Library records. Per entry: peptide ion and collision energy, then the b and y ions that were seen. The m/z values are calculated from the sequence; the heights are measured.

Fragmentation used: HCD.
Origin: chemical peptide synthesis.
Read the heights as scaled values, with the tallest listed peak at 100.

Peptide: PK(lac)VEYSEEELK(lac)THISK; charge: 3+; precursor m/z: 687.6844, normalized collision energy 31
productMz:147.113, I:100, ann:y1
productMz:234.145, I:90, ann:y2
productMz:293.171, I:6, ann:y5^2+
productMz:298.176, I:82, ann:b2
productMz:345.179, I:2, ann:b5^2+
productMz:347.229, I:90, ann:y3
productMz:388.695, I:9, ann:b6^2+
productMz:393.229, I:14, ann:y6^2+
productMz:397.245, I:83, ann:b3
productMz:449.771, I:12, ann:y7^2+
productMz:453.216, I:37, ann:b7^2+
productMz:484.288, I:66, ann:y4
productMz:514.293, I:41, ann:y8^2+
productMz:517.737, I:2, ann:b8^2+
productMz:526.287, I:41, ann:b4
productMz:578.814, I:30, ann:y9^2+
productMz:582.259, I:8, ann:b9^2+
productMz:585.336, I:71, ann:y5
productMz:689.350, I:90, ann:b5
productMz:768.383, I:17, ann:y12^2+
productMz:776.383, I:19, ann:b6
productMz:785.452, I:70, ann:y6
productMz:789.383, I:13, ann:b12^2+
productMz:832.904, I:9, ann:y13^2+
productMz:857.912, I:6, ann:b13^2+
productMz:882.439, I:15, ann:y14^2+
productMz:898.536, I:24, ann:y7
productMz:905.425, I:37, ann:b7
productMz:914.454, I:9, ann:b14^2+
productMz:957.970, I:13, ann:b15^2+
productMz:982.497, I:7, ann:y15^2+
productMz:1027.578, I:44, ann:y8
productMz:1034.468, I:13, ann:b8
productMz:1156.621, I:27, ann:y9
productMz:1163.510, I:28, ann:b9
productMz:1276.594, I:7, ann:b10
productMz:1285.663, I:7, ann:y10
productMz:1372.695, I:3, ann:y11

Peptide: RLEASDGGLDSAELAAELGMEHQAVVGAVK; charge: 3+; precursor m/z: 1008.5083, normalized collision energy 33
productMz:147.113, I:33, ann:y1
productMz:246.181, I:24, ann:y2
productMz:317.218, I:5, ann:y3
productMz:374.240, I:33, ann:y4
productMz:393.691, I:5, ann:b8^2+
productMz:399.235, I:8, ann:b3
productMz:450.233, I:7, ann:b9^2+
productMz:454.769, I:19, ann:y9^2+
productMz:470.272, I:6, ann:b4
productMz:473.308, I:21, ann:y5
productMz:507.746, I:19, ann:b10^2+
productMz:519.291, I:6, ann:y10^2+
productMz:551.262, I:24, ann:b11^2+
productMz:557.304, I:6, ann:b5
productMz:572.377, I:11, ann:y6
productMz:586.781, I:17, ann:b12^2+
productMz:613.322, I:19, ann:y12^2+
productMz:643.414, I:18, ann:y7
productMz:651.302, I:72, ann:b13^2+
productMz:669.864, I:15, ann:y13^2+
productMz:672.331, I:45, ann:b6
productMz:707.844, I:17, ann:b14^2+
productMz:729.353, I:7, ann:b7
productMz:743.363, I:20, ann:b15^2+
productMz:769.903, I:12, ann:y15^2+
productMz:771.472, I:22, ann:y8
productMz:778.881, I:16, ann:b16^2+
productMz:786.374, I:24, ann:b8
productMz:805.422, I:5, ann:y16^2+
productMz:899.458, I:24, ann:b9
productMz:908.531, I:23, ann:y9
productMz:1014.485, I:42, ann:b10
productMz:1037.574, I:17, ann:y10
productMz:1101.517, I:15, ann:b11
productMz:1168.614, I:14, ann:y11
productMz:1172.554, I:32, ann:b12
productMz:1176.597, I:9, ann:y24^2+
productMz:1191.056, I:26, ann:b23^2+
productMz:1225.636, I:60, ann:y12
productMz:1226.574, I:37, ann:b24^2+
productMz:1276.108, I:21, ann:b25^2+
productMz:1277.626, I:9, ann:y26^2+
productMz:1301.597, I:100, ann:b13
productMz:1325.642, I:9, ann:b26^2+
productMz:1338.720, I:25, ann:y13
productMz:1354.153, I:13, ann:b27^2+
productMz:1389.672, I:10, ann:b28^2+
productMz:1414.681, I:21, ann:b14
productMz:1467.762, I:24, ann:y14
productMz:1485.718, I:20, ann:b15
productMz:1538.800, I:20, ann:y15
productMz:1556.755, I:11, ann:b16
productMz:1609.837, I:10, ann:y16
productMz:1685.798, I:21, ann:b17
productMz:1722.921, I:6, ann:y17
productMz:1798.882, I:8, ann:b18

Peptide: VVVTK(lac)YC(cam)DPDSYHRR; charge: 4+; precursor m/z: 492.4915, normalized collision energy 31
productMz:175.119, I:32, ann:y1
productMz:199.144, I:31, ann:b2
productMz:240.130, I:4, ann:y5^3+
productMz:298.213, I:3, ann:b3
productMz:300.192, I:3, ann:b5^2+
productMz:310.823, I:2, ann:y7^3+
productMz:359.691, I:11, ann:y5^2+
productMz:381.723, I:1, ann:b6^2+
productMz:399.260, I:4, ann:b4
productMz:417.204, I:7, ann:y6^2+
productMz:461.739, I:11, ann:b7^2+
productMz:465.731, I:100, ann:y7^2+
productMz:468.279, I:3, ann:y3
productMz:523.244, I:9, ann:y8^2+
productMz:557.251, I:2, ann:y12^3+
productMz:599.376, I:7, ann:b5
productMz:784.849, I:1, ann:y11^2+
productMz:884.907, I:1, ann:y13^2+
productMz:930.454, I:1, ann:y7
productMz:1045.481, I:1, ann:y8

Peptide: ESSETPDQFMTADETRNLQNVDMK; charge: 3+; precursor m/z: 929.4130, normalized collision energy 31
productMz:147.113, I:19, ann:y1
productMz:217.082, I:31, ann:b2
productMz:278.153, I:27, ann:y2
productMz:304.114, I:10, ann:b3
productMz:393.180, I:24, ann:y3
productMz:424.221, I:1, ann:y7^2+
productMz:433.157, I:5, ann:b4
productMz:481.242, I:2, ann:y8^2+
productMz:492.249, I:10, ann:y4
productMz:534.204, I:3, ann:b5
productMz:606.292, I:15, ann:y5
productMz:609.817, I:1, ann:y10^2+
productMz:674.338, I:8, ann:y11^2+
productMz:731.851, I:8, ann:y12^2+
productMz:734.350, I:3, ann:y6
productMz:767.370, I:29, ann:y13^2+
productMz:817.894, I:3, ann:y14^2+
productMz:883.414, I:17, ann:y15^2+
productMz:913.381, I:4, ann:b16^2+
productMz:956.948, I:21, ann:y16^2+
productMz:1020.977, I:11, ann:y17^2+
productMz:1078.491, I:5, ann:y18^2+
productMz:1127.017, I:100, ann:y19^2+
productMz:1177.541, I:15, ann:y20^2+
productMz:1218.626, I:2, ann:y10
productMz:1347.669, I:2, ann:y11
productMz:1634.780, I:5, ann:y14

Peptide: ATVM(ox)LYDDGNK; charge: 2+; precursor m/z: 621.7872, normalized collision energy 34
productMz:147.113, I:27, ann:y1
productMz:173.092, I:29, ann:b2
productMz:261.156, I:10, ann:y2
productMz:272.160, I:14, ann:b3
productMz:318.177, I:52, ann:y3
productMz:419.196, I:16, ann:b4
productMz:433.204, I:42, ann:y4
productMz:486.211, I:13, ann:y8^2+
productMz:535.745, I:4, ann:y9^2+
productMz:548.231, I:44, ann:y5
productMz:711.294, I:81, ann:y6
productMz:824.378, I:100, ann:y7
productMz:971.414, I:58, ann:y8
productMz:1070.482, I:14, ann:y9

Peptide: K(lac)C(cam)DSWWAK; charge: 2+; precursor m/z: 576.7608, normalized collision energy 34
productMz:147.113, I:45, ann:y1
productMz:218.150, I:100, ann:y2
productMz:404.229, I:40, ann:y3
productMz:590.309, I:10, ann:y4
productMz:677.341, I:23, ann:y5
productMz:792.367, I:49, ann:y6